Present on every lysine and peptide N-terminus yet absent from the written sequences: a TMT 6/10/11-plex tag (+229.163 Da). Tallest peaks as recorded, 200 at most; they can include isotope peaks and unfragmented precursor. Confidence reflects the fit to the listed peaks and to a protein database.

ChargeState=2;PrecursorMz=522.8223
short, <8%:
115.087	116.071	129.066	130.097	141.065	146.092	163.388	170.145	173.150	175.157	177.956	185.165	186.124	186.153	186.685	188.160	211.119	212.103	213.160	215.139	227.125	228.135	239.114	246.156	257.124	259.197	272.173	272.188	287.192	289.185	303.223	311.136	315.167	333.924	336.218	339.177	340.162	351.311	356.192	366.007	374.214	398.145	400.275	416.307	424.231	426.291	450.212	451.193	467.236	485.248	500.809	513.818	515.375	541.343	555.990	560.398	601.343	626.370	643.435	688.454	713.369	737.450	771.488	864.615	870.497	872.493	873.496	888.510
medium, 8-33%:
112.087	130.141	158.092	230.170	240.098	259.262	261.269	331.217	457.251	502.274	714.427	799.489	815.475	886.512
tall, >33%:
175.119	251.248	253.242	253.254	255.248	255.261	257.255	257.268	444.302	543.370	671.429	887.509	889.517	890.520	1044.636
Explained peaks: y1 +R at 175.119, y2 +A at 246.156, y3 +Q at 374.214, y4 +Q at 502.274, y5 +V at 601.343, y6 +L at 714.427, b1 +T at 331.217, b2 +L at 444.302, b3 +V at 543.370, b4 +Q at 671.429, b5 +Q at 799.489, y1-17 at 158.092, y4-17 at 485.248, b2-18 at 426.291, a1 at 303.223, a2 at 416.307, a3 at 515.375, a4 at 643.435, a5 at 771.488, parent-18^2 at 513.818, parent at 1044.636, int. VQQ at 356.192, immonium R-17 at 112.087, tag ion at 230.170, reporter at 130.141
Call: TLVQQAR
Confidence in the match: 99%
Modified residues: only the fixed ones
Formula: C42[13C]4H82N13[15N]O13
Backbone bonds with an ion: 6 of 6
Neutral mass: 1043.630 Da
Residues whose order the peaks leave open: none

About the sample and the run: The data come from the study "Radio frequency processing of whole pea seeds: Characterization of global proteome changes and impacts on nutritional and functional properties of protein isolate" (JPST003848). Sample organism: Lathyrus oleraceus subsp. oleraceus. Sample conditions: material: seed protein isolate. Cleavage enzyme: trypsin. Mass spectrometer used: Q Exactive.